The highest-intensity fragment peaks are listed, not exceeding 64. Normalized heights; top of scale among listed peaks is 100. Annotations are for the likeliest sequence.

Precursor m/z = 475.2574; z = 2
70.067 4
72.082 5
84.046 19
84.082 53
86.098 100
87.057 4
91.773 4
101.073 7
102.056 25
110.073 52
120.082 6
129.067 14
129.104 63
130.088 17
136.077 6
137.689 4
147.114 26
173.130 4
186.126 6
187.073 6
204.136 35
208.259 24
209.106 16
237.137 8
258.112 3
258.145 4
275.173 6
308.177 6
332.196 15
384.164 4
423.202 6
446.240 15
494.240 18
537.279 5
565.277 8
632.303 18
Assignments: none
Hits: no confident match

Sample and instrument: The sample is from Borreliella burgdorferi.